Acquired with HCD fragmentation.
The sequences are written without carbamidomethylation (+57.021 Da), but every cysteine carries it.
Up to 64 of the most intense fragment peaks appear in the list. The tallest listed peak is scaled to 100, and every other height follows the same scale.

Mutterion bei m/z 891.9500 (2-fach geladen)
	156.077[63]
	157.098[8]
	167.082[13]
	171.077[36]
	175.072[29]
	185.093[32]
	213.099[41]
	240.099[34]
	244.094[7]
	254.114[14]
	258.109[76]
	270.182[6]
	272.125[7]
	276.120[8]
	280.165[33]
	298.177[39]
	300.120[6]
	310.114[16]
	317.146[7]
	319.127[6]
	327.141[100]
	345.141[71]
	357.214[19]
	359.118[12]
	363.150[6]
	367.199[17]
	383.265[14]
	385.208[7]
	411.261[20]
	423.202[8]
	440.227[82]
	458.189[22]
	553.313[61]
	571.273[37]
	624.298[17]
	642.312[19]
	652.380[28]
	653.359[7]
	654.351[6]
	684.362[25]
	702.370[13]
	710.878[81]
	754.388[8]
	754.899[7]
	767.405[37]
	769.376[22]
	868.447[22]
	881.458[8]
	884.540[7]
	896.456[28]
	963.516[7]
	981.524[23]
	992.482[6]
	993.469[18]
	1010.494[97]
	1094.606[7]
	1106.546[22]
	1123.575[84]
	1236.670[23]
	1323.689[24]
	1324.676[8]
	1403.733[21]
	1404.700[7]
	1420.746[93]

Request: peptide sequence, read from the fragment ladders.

Neutral mass 1781.885 Da (precursor m/z 891.9500, 2+).

y-ion series, C-terminus onward, starting at 19.018 (water plus a proton):
y1 156.077: +137.059 = H
y2 213.099: +57.022 = G
y3 327.141: +114.042 = N
y4 440.227: +113.086 = L/I
y5 553.313: +113.086 = L/I
y6 652.380: +99.067 = V
y7 767.405: +115.025 = D
y8 896.456: +129.051 = E
y9 1010.494: +114.038 = N
y10 1123.575: +113.081 = L/I
y11 1236.670: +113.095 = L/I
y12 1323.689: +87.019 = S
y13 1420.746: +97.057 = P
The last y ion falls 362.15 short of MH+, which corresponds to unidentified residues

Here is the b series, read from the N-terminus and starting from a proton (1.007):
b2 175.072: +174.065 = tentatively S + S
b3 276.120: +101.048 = T
b4 363.150: +87.030 = S

That gives [174.065]TSPSLLNEDVLLNGH; these steps do not settle the rest. I and L are not distinguished.

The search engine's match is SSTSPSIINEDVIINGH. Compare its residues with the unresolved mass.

SS accounts for the 174.065 gap (calc. 174.064).
The peptide's calculated mass is 1781.880 Da.

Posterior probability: 0.99
Annotation:
y1	156.077
y2	213.099
y3	327.141
y4	440.227
y5	553.313
y6	652.380
y7	767.405
y8	896.456
y9	1010.494
y10	1123.575
y11	1236.670
y12	1323.689
y13	1420.746
y13++	710.878
y14++	754.388
b2	175.072
b3	276.120
b4	363.150
y3-NH3	310.114
y4-NH3	423.202
y9-H2O	992.482
y9-NH3	993.469
y10-NH3	1106.546
y13-NH3	1403.733
y13-NH3++	702.370
b3-H2O	258.109
b4-H2O	345.141
b7-H2O	642.312
int. SP-CO	157.098
int. SP-H2O	167.082
int. SP	185.093
int. NE	244.094
int. SPS-H2O	254.114
int. SPS	272.125
int. PSI-H2O	280.165
int. PSI	298.177
int. NED	359.118
int. SPSI	385.208
int. PSII	411.261
int. NEDV	458.189
int. PSIINE	654.351